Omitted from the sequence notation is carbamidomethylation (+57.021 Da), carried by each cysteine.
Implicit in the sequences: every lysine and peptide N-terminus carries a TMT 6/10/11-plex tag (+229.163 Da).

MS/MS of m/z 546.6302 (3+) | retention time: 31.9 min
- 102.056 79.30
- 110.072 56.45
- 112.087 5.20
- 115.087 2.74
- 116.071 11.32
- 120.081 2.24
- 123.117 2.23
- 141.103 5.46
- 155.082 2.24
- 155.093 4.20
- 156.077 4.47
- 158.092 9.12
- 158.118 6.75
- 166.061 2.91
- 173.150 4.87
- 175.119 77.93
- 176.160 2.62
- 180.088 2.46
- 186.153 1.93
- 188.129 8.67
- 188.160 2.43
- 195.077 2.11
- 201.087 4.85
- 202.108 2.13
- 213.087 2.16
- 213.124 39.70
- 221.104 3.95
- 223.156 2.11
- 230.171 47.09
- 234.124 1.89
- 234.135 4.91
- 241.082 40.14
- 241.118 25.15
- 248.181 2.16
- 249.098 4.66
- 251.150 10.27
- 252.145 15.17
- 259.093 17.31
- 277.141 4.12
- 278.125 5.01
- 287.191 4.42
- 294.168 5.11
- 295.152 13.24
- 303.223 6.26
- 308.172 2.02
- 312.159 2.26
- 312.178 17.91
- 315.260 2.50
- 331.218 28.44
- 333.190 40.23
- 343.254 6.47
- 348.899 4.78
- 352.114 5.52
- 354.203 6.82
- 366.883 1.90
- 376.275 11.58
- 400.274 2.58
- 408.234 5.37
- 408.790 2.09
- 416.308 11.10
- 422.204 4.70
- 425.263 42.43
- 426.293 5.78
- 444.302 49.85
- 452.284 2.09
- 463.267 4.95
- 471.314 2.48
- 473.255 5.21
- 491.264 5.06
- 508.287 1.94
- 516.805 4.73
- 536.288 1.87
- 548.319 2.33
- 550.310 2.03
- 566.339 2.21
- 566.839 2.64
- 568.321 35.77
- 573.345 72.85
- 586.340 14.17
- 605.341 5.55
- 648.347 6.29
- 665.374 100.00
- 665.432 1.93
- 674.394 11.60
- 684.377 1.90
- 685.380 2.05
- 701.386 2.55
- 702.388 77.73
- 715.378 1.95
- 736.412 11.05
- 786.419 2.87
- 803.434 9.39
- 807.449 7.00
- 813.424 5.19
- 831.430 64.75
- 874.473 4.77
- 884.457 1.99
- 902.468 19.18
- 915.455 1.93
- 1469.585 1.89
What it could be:
- TIEEEAAPE(me)IHR (0.90)
Modified residues: methylation on E9; Chemical formula: C68[13C]4H117N18[15N]O24; Intensity explained: 82%; Bonds covered: 11 of 11; From protein: Voltage-dependent L-type calcium channel subunit alpha-1S (Cacna1s, Q02789); Protein positions: 1561-1572; Observed mass: 1636.869 Da; Stretches of unproven order: none
Peak annotations:
| m/z | ion |
|---|---|
| 102.06 | imm. E |
| 110.07 | imm. H |
| 112.09 | imm. R-17 |
| 158.09 | y1-17 |
| 175.12 | y1 |
| 201.09 | internal-EA |
| 213.12 | internal-PE(me)-28 |
| 223.16 | internal-IH-28 |
| 230.17 | intact tag |
| 241.08 | internal-EE-18 |
| 241.12 | internal-PE(me) |
| 251.15 | internal-IH |
| 259.09 | internal-EE |
| 294.17 | y2-18 |
| 295.15 | y2-17 |
| 303.22 | a1 |
| 312.18 | y2 |
| 331.22 | b1 |
| 333.19 | y5(2+) |
| 354.20 | internal-PE(me)I |
| 408.23 | y3-17 |
| 416.31 | a2 |
| 425.26 | y3 |
| 426.29 | b2-18 |
| 444.30 | b2 |
| 491.26 | internal-PE(me)IH |
| 550.31 | y4-18 |
| 568.32 | y4 |
| 573.35 | b3 |
| 648.35 | y5-17 |
| 665.37 | y5 |
| 674.39 | a4 |
| 684.38 | b4-18 |
| 702.39 | b4 |
| 736.41 | y6 |
| 803.43 | a5 |
| 807.45 | y7 |
| 813.42 | b5-18 |
| 831.43 | b5 |
| 874.47 | a6 |
| 884.46 | b6-18 |
| 902.47 | b6 |

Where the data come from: Organism of origin: Mus musculus. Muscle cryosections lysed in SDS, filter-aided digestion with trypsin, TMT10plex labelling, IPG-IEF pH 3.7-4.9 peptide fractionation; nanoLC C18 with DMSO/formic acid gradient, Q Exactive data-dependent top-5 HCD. Experimental condition: strain: C57BL/6 background; material: tibialis anterior muscle; health: mixed: healthy and Duchenne muscular dystrophy models; time: 16 weeks of age; multiplexed genotypes: wild type, mdx, mdx52 (3 mice each); fraction: IEF fraction 72. The sample was digested using trypsin. The mass spectrometer used was Q Exactive, with HCD as the fragmentation method.